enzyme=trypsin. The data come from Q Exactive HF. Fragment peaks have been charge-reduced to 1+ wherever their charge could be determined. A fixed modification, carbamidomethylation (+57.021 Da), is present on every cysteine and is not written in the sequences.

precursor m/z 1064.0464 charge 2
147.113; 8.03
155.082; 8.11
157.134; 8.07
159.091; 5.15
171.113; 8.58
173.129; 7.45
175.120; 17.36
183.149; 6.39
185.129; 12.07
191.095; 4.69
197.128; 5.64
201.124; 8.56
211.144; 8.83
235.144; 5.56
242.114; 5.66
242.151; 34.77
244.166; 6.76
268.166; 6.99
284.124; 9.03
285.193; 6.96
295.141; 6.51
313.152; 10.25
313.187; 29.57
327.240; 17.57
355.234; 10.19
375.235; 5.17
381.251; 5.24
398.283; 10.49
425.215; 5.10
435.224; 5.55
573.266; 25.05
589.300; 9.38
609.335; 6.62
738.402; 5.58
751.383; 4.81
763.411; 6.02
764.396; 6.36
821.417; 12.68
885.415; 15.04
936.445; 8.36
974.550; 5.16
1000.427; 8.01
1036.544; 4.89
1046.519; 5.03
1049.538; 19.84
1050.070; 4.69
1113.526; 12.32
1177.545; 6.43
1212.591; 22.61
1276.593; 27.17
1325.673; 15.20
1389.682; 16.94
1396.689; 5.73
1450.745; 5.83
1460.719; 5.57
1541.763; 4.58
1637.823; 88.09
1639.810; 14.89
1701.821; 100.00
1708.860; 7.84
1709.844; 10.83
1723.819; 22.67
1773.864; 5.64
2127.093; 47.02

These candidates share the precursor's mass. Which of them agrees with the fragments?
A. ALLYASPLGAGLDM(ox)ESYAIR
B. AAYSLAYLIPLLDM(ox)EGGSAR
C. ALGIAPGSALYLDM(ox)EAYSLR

Best fit: C
b and y ions matched to peaks: 7 for A, 1 for B and 11 for C.

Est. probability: 99%
Marked peaks:
mz,ion
157.134,a2
175.120,y1
185.129,b2
242.114,internal PGS
242.151,b3
313.152,internal APGS
327.240,a4
355.234,b4
375.235,y3
435.224,internal SALY
589.300,internal PGSALY
609.335,y5
821.417,y7-CH4SO
885.415,y7
936.445,y8-CH4SO
1113.526,y9
1212.591,y10-CH4SO
1276.593,y10
1325.673,y11-CH4SO
1460.719,y12
1637.823,y15-CH4SO
1701.821,y15
1708.860,y16-CH4SO
2127.093,parent